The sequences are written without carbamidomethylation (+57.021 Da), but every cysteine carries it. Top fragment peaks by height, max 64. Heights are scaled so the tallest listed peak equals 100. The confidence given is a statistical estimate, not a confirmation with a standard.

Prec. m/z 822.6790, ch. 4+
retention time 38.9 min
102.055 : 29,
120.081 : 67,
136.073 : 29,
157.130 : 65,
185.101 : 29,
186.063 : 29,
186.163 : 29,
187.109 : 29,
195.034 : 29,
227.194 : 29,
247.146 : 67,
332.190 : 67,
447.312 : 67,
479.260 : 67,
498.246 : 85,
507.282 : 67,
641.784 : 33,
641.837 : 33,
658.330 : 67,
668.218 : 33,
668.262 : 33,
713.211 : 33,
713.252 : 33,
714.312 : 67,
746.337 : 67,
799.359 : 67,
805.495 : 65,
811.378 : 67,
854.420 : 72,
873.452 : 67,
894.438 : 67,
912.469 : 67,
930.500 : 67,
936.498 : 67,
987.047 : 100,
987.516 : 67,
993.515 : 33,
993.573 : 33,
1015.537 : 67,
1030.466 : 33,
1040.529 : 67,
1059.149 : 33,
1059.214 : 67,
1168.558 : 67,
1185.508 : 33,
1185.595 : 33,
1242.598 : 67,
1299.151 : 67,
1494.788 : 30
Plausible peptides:
1. IAEAREELQQM[Oxidation]LNEDELRDALLLVFANK, probability 90%
Modified residues: oxidation on M11
Chemical formula: C142H235N39O48S
Calculated monoisotopic mass: 3286.6867 Da
Mass error: +0.0 ppm
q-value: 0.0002
Neutral mass: 3286.687 Da
Residues the ladder does not order: I1-E6, E7-L8, Q10-M11, N13-L21, L23-V24, A26-K28
Ion assignments:
332.19: y3
479.26: y4
930.50: y16^2+
987.05: y17^2+
873.45: y22^3+
912.47: b8
1040.53: b9
658.33: b11^2+
1242.60: b21^2+
1299.15: b22^2+
157.13: a2
102.06: immonium E
120.08: immonium F

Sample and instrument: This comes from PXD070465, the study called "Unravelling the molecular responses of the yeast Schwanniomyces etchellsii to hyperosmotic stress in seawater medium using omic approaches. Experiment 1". Sample conditions: organism: Schwanniomyces etchellsii; strain: CECT 11406; material: yeast cells. Proteins were subjected to digestion with trypsin. Instrument | TripleTOF 6600+.